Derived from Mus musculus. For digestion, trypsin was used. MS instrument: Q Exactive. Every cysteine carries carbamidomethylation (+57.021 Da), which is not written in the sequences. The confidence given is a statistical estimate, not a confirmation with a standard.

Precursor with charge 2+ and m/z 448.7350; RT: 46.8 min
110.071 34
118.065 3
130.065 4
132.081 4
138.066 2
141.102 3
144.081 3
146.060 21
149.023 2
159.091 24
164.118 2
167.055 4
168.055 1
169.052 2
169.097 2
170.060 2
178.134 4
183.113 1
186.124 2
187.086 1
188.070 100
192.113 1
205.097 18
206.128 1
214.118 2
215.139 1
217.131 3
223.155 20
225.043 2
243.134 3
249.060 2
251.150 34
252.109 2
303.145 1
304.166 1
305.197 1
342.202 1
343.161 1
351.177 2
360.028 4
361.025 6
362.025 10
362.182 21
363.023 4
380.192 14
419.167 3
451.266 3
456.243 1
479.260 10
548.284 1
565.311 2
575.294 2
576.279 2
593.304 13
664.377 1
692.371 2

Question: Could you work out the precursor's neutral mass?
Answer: 895.455 Da. Working: subtract the proton mass 1.00728 from the m/z, then multiply by 2.

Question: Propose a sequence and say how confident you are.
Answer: {"HLEVNVW": "very strong"}

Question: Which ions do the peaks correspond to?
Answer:
205.10: y1+
304.17: y2+
251.15: b2+
380.19: b3+
479.26: b4+
593.30: b5+
692.37: b6+
187.09: y1-H2O+
362.18: b3-H2O+
575.29: b5-H2O+
576.28: b5-NH3+
223.16: a2+
451.27: a4+
565.31: a5+
664.38: a6+
186.12: internal-VN-CO
214.12: internal-VN
215.14: internal-LE-CO
243.13: internal-LE
342.20: internal-LEV
343.16: internal-EVN
456.24: internal-LEVN
110.07: imm. H
159.09: imm. W